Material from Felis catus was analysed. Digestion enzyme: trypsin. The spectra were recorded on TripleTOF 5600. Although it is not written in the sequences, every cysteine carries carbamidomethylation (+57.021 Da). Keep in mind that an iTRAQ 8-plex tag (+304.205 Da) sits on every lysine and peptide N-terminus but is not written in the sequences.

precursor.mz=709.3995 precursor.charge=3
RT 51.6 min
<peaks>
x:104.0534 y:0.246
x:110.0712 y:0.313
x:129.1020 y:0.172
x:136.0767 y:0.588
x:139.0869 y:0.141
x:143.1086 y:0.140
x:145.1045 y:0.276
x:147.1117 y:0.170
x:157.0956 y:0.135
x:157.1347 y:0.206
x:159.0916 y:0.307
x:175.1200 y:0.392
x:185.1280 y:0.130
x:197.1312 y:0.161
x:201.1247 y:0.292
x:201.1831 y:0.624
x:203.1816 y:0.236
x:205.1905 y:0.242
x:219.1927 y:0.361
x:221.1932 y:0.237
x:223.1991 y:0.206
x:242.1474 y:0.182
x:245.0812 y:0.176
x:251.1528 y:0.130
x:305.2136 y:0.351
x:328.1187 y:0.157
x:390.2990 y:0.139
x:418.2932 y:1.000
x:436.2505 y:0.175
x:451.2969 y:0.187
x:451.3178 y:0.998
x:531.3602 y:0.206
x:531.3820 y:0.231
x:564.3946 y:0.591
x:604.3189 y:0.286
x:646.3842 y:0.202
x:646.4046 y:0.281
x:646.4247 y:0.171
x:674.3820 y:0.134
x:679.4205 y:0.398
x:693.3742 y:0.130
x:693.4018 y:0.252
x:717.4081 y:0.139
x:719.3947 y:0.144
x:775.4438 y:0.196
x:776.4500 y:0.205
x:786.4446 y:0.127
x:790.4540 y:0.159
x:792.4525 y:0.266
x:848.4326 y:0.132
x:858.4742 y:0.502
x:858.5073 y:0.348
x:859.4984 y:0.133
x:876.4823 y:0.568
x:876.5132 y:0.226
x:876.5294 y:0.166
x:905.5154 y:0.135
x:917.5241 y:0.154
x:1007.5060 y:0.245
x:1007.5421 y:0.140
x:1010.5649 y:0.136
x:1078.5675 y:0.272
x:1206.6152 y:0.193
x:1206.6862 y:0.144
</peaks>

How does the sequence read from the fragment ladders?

For the precursor at m/z 709.3995 in charge state 3+, the neutral mass is 2125.177 Da.

Stepping through the y ions from the C-terminus, beginning from water plus a proton (19.018):
y1 451.3178: +432.3000 = K(+304.21)
y2 564.3946: +113.0768 = L/I
y3 679.4205: +115.0259 = D
Last y -> MH+ (whole peptide): 1446.76 = a gap of unknown composition

The b series goes from the N-terminus, and its starting value is a proton (1.007):
b1 418.2932: +417.2859 = L/I with the terminal +304.21
b2 531.3820: +113.0888 = L/I
b3 646.4046: +115.0226 = D
b4 775.4438: +129.0392 = E
b6 1007.5421: +232.0983 = possibly M + T (order not shown)
b7 1078.5675: +71.0254 = A
b8 1206.6152: +128.0477 = Q

Given the precursor mass, the b ion at 1206.6152 and the y ion at 679.4205 break bonds that are 241.16 apart: possibly L/I + Q (order not shown)

Result: LLDE{232.0983}AQ{241.16}DLK, incomplete where a mass is shown. Any L could be I.

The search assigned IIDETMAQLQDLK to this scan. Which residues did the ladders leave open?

TM weighs 232.088, for the gap of 232.0983.
LQ weighs 241.143, for the gap of 241.16.
The whole peptide comes to 2125.191 Da, against 2125.177 measured.

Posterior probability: 99%
What each peak is: 451.3178 y(1), 564.3946 y(2), 679.4205 y(3), 418.2932 b(1), 531.3820 b(2), 646.4046 b(3), 775.4438 b(4), 876.5132 b(5), 1007.5421 b(6), 1078.5675 b(7), 1206.6152 b(8), 790.4540 y(4)-NH3, 858.4742 b(5)-H2O, 390.2990 a(1), 104.0534 imm M